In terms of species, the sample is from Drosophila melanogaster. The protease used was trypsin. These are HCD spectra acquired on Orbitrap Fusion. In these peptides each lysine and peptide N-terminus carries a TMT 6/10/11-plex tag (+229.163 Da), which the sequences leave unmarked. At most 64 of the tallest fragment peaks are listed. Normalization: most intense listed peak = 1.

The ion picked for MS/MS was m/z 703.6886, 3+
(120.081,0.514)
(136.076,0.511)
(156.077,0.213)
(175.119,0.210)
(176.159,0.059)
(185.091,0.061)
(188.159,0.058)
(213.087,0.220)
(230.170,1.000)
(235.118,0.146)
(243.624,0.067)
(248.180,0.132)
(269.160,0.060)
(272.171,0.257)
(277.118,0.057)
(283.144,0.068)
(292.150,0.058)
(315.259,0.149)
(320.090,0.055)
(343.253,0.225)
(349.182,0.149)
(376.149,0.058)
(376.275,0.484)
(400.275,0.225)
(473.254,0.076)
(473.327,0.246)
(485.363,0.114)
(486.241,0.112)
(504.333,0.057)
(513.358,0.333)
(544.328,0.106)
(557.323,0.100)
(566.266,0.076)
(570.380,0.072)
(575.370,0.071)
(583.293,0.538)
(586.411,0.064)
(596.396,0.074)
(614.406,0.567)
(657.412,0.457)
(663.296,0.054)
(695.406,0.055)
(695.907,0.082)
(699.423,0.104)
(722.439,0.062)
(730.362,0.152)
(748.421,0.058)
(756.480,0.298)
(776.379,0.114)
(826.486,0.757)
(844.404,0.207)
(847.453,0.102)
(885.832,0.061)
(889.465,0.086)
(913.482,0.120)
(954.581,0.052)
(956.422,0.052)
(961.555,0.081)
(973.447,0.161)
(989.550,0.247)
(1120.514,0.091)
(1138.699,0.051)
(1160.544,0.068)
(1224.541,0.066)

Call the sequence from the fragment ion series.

Neutral mass 2108.044 Da (precursor m/z 703.6886, 3+).

We read the y series from the C-terminus, starting from water plus a proton (19.018):
y1 175.119: +156.101 = R
y3 349.182: +174.063 = tentatively A + C, or S + S, order unknown
y4 486.241: +137.059 = H
y5 583.293: +97.052 = P
y6 730.362: +147.069 = F
y7 844.404: +114.042 = N
y8 973.447: +129.043 = E
y9 1120.514: +147.067 = F
Remainder from the last y ion to MH+: 988.54 = residues not identified by this step

b ladder, starting at 1.007 for a proton, read from the N-terminus:
b1 343.253: +342.246 = L/I with the terminal +229.16
b2 400.275: +57.022 = G
b3 513.358: +113.083 = L/I
b4 614.406: +101.048 = T
b6 826.486: +212.080 = tentatively D + P, order unknown
b7 989.550: +163.064 = Y

Together the steps give LGLT[gap 212.080]YFENFPH[gap 174.063]R, with each open stretch written as its mass. Any L could be I.

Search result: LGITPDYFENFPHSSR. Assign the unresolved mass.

212.080: PD, 212.080 by calculation
174.063: SS, 174.064 by calculation
Whole peptide: calculated 2108.053 Da, measured 2108.044.

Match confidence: 99%
Assigned peaks: imm F 120.08, imm Y 136.08, y1 175.12, int. PD-28 185.09, int. PD 213.09, tag ion 230.17, int. PH 235.12, y4^2 243.62, int. FE 277.12, y5-18^2 283.14, y5^2 292.15, a1 315.26, b1 343.25, y3 349.18, int. PDY 376.15, b2 400.28, a3 485.36, y4 486.24, b3 513.36, y5-17 566.27, y5 583.29, a4 586.41, b4-18 596.40, b4 614.41, y6 730.36, b6 826.49, y7 844.40, y8-17 956.42, a7 961.56, y8 973.45, b7 989.55, y9 1120.51